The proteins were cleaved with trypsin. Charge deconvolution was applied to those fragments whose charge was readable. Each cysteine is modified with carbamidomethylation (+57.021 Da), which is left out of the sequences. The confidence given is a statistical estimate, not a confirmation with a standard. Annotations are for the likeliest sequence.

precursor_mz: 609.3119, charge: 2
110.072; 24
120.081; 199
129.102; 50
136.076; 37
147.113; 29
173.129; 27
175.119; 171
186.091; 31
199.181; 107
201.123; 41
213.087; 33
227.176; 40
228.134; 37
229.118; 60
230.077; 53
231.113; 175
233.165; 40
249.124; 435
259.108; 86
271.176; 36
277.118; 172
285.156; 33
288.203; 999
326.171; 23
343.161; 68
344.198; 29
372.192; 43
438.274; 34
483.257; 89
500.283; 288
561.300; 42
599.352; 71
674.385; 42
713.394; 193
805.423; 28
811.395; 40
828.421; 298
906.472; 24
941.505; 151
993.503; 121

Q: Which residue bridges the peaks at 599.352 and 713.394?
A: The difference is 114.042, which corresponds to asparagine (N), residue mass 114.043.

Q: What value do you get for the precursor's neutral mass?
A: It is 1216.609 Da, since (m/z − 1.00728) × 2 gives that value.

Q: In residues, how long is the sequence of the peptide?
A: 10 residues.

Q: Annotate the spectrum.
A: 175.119 [y1 +R], 288.203 [y2 +I], 500.283 [y4 +PD], 599.352 [y5 +V], 713.394 [y6 +N], 828.421 [y7 +D], 941.505 [y8 +I], 277.118 [b2 +EF], 271.176 [y2-NH3], 483.257 [y4-NH3], 811.395 [y7-NH3], 259.108 [b2-H2O], 372.192 [b3-H2O], 249.124 [a2], 201.123 [internal ID-CO], 213.087 [internal PD], 229.118 [internal ID], 230.077 [internal DN], 326.171 [internal PDI], 343.161 [internal IDN], 120.081 [immonium F]

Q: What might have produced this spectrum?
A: EFIDNVPDIR
P(correct): 0.99
Alternatives: none

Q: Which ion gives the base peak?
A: The peak at m/z 288.203 is the ion y2, which here means the last 2 residues (IR), charge 1+.